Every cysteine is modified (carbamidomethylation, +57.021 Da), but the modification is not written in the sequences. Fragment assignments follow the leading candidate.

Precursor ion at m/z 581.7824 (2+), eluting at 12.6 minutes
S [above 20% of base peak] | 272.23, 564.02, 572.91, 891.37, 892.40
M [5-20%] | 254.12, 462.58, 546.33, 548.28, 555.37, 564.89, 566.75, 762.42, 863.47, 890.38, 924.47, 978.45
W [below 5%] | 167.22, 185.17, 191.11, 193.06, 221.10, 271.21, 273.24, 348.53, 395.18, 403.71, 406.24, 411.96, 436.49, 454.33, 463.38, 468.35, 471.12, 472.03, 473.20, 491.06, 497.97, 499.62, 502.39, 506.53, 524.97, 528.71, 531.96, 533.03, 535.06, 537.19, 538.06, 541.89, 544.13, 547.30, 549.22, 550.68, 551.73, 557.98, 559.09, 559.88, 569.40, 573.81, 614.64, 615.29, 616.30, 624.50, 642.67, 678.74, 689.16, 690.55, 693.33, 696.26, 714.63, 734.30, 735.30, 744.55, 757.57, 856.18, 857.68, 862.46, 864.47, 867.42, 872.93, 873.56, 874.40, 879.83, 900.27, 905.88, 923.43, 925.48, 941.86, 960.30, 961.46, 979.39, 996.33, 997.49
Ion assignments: 185.17 [b(2)] | 254.12 [b(3)-H2O or y(2)-H2O] | 272.23 [y(2)] | 473.20 [y(4)] | 572.91 [precursor-H2O++] | 615.29 [b(6)-H2O] | 616.30 [b(6)-H2O isotope] | 891.37 [y(8)] | 892.40 [y(8) isotope] | 978.45 [y(9)] | 979.39 [y(9) isotope]
Call: SPSM[Oxidation]LTGNSPR
Match confidence: 0.80
Alternative assignments: none of these, 0.20
Measured neutral mass: 1161.550 Da

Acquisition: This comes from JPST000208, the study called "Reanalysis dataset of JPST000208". Sample: Homo sapiens. Experimental condition: material: cultured cells; health: colorectal cancer; mixed cell lines: SW480 (non-metastatic) and SW620 (metastatic). Proteolysis: trypsin. Source instrument: LTQ Orbitrap Velos. MS2 resolution: low (0.5 m/z tolerance).